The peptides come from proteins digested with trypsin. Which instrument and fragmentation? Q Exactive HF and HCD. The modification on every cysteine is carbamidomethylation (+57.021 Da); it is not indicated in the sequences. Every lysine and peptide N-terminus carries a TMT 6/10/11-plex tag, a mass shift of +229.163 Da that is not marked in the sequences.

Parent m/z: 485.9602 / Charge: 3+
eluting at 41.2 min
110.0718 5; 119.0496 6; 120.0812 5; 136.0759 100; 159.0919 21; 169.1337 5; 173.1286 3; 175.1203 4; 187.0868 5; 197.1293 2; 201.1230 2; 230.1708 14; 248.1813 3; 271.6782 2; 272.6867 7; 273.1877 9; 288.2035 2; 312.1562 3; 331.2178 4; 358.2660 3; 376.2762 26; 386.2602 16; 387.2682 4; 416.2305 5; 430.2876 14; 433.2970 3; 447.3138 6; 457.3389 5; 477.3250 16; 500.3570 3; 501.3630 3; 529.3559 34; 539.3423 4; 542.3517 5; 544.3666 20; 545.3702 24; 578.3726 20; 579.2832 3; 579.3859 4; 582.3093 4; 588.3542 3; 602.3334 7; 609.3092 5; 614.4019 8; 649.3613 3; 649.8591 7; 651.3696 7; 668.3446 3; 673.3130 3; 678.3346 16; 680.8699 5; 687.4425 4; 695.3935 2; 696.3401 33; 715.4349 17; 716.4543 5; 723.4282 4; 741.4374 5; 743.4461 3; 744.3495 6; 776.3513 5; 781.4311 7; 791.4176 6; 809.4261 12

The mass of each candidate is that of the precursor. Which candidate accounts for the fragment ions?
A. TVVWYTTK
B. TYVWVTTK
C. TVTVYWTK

Choice A, TVVWYTTK. Matched b and y ions: 8 for A, 4 for B and 4 for C.

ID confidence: near certain, 99%
Explained peaks: 376.2762 = y1+, 477.3250 = y2+, 578.3726 = y3+, 741.4374 = y4+, 331.2178 = b1+, 430.2876 = b2+, 529.3559 = b3+, 715.4349 = b4+, 358.2660 = y1-H2O+, 723.4282 = y4-H2O+, 501.3630 = a3+, 687.4425 = a4+, 136.0759 = immonium Y, 159.0919 = immonium W, 230.1708 = cleaved tag